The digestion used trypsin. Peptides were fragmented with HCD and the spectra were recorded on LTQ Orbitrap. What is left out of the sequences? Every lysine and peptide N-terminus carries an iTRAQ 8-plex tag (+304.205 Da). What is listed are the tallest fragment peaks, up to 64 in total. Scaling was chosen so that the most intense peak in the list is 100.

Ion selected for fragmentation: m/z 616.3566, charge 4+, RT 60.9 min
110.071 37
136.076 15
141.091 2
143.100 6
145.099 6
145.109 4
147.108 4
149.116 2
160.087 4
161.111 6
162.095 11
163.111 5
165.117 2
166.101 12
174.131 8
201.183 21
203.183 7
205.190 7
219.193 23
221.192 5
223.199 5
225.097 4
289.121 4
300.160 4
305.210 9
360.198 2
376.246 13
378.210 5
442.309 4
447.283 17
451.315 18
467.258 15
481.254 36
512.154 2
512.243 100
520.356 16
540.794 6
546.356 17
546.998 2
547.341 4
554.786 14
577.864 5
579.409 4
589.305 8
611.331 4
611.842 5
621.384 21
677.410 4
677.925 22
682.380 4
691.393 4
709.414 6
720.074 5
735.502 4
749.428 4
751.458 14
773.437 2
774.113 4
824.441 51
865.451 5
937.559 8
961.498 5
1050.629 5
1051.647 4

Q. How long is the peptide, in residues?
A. 14 residues long.

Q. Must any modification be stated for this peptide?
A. Yes. What should be reported: deamidation on N5.

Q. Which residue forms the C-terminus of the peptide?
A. Lysine [K].

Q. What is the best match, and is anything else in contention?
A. AAVYN[+0.9840]HFISDGVKK
How sure: very high

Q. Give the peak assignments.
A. 110.07 -> H immonium, 136.08 -> Y immonium, 305.21 -> cleaved tag, 376.25 -> b1, 442.31 -> y2++, 447.28 -> b2, 451.32 -> y1, 481.25 -> b6++, 520.36 -> y4++, 546.36 -> b3, 547.00 -> y9+++, 554.79 -> b7++, 577.86 -> y5++, 611.33 -> b8++, 611.84 -> precursor-H2O++++, 621.38 -> y6++, 677.93 -> y7++, 691.39 -> b4-H2O, 709.41 -> b4, 751.46 -> y8++, 824.44 -> b5, 961.50 -> b6

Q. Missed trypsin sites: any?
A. Missed after K13; count 1.

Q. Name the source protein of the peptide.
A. Complement C3 (C3, Q2UVX4), residues 913 to 926.